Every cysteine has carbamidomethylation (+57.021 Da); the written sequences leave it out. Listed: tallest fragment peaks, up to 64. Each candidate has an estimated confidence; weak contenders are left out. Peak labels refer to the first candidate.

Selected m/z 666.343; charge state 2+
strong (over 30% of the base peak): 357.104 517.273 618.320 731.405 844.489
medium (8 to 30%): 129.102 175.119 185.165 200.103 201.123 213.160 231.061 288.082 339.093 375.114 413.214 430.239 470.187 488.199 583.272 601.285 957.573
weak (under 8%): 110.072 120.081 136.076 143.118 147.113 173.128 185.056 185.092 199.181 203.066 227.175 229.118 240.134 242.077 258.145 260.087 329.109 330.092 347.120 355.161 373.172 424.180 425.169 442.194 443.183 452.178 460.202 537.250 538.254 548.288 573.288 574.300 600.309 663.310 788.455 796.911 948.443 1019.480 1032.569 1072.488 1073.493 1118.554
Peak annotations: 173.128 int(SI-CO); 175.119 y1; 185.092 int(SP); 199.181 int(IL-CO); 201.123 int(SI); 203.066 a2; 227.175 int(IL); 231.061 b2; 240.134 int(GSI-H2O); 258.145 int(GSI); 260.087 a3; 288.082 b3; 347.120 a4; 357.104 b4-H2O; 373.172 int(DGSI); 375.114 b4; 413.214 y4-NH3; 430.239 y4; 460.202 a5; 470.187 b5-H2O; 488.199 b5; 517.273 y5; 573.288 a6; 583.272 b6-H2O; 600.309 y6-H2O; 601.285 b6; 618.320 y6; 731.405 y7; 844.489 y8; 957.573 y9
Putative IDs:
1. DDGSILITSPTGR	near certain
Molecular formula: C55H94N16O22
Explained intensity: 77%
Cleavages seen: 9 of 12
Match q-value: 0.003
Order not shown by the fragments: P10-G12

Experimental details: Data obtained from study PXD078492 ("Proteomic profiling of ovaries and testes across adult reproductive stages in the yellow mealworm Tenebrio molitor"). Sample source (organism): Tenebrio molitor. Conditions of this sample: material: ovary; time: 1 days post-eclosion. Peptides were generated by digestion with trypsin. MS2 spectra: HCD, acquired on Q Exactive HF.